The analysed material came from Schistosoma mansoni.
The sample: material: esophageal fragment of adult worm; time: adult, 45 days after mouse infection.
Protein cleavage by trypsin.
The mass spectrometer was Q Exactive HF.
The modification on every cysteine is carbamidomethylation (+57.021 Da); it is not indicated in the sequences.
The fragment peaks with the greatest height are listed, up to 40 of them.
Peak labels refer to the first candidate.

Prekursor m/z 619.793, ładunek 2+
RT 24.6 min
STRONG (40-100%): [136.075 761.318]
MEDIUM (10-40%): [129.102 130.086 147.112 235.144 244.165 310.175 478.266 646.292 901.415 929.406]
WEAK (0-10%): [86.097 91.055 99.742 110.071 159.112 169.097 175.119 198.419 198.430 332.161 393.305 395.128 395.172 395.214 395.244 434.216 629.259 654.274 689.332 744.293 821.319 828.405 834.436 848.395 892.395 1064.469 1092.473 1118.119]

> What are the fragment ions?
{"y1 +K": 147.11, "y2 +Y": 310.18, "y4 +PA": 478.27, "b3 +NYR": 434.22, "b5 +PD": 646.29, "b6 +D": 761.32, "b8 +PA": 929.41, "b9 +Y": 1092.47, "y1-H2O": 129.10, "y1-NH3": 130.09, "b5-NH3": 629.26, "b6-NH3": 744.29, "a8": 901.42, "int(PA)": 169.10, "int(PAY)": 332.16, "imm. Y": 136.08}

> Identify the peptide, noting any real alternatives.
* NYRPDDPAYK: very high, 99%

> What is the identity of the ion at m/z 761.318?
m/z 761.318 is due to b6, that is, the first 6 residues (NYRPDD), charge 1+.

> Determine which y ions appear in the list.
y1, y2 and y4.

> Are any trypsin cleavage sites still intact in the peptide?
No site was missed.

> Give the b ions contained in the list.
b3, b5, b6, b8 and b9.